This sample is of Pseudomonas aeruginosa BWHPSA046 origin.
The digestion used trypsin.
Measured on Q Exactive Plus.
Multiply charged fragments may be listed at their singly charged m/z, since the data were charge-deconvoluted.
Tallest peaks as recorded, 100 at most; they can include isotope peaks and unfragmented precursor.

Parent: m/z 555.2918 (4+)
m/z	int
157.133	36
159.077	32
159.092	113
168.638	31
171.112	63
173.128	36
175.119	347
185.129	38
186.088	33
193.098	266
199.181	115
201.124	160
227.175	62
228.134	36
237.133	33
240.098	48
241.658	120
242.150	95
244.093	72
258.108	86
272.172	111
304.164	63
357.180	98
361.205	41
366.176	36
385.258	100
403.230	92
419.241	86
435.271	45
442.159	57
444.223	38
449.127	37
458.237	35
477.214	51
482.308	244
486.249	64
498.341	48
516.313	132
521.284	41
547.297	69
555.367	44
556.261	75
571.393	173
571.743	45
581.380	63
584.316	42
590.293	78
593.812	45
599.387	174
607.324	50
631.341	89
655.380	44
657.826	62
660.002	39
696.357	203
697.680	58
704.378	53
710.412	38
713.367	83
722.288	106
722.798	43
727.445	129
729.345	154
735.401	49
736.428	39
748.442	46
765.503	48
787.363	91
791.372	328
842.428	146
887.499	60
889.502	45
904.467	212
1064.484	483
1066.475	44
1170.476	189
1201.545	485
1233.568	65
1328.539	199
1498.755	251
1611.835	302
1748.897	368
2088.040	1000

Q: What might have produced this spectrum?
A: IQEVHLLAIHC[+57.0215]LC[+57.0215]DLIDR 0.99

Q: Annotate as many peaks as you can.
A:
* 157.133 = int. LA-CO
* 175.119 = y1+
* 185.129 = int. LA
* 199.181 = int. LL-CO
* 227.175 = int. LL
* 237.133 = int. VH
* 240.098 = int. QE-H2O
* 242.150 = b2+
* 258.108 = int. QE
* 304.164 = b5++
* 357.180 = int. QEV
* 366.176 = int. EVH
* 403.230 = y3+
* 435.271 = int. HLLA
* 444.223 = y7-NH3++
* 516.313 = y4+
* 590.293 = b5-NH3+
* 607.324 = b5+
* 631.341 = y5+
* 657.826 = y10++
* 791.372 = y6+
* 887.499 = b8-NH3+
* 904.467 = y7+
* 1064.484 = y8+
* 1201.545 = y9+
* 1498.755 = y12+
* 1611.835 = y13+
* 1748.897 = y14+
* 2088.040 = y17-NH3+

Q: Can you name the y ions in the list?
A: y1, y3, y4, y5, y6, y7, y8, y9, y10, y12, y13 and y14.

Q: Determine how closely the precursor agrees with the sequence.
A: The deviation from the calculated m/z of 555.2922 is -0.8 ppm.

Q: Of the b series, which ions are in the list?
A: b2 and b5.

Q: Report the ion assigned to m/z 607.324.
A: m/z 607.324: b5+, the first 5 residues (IQEVH), charge 1+.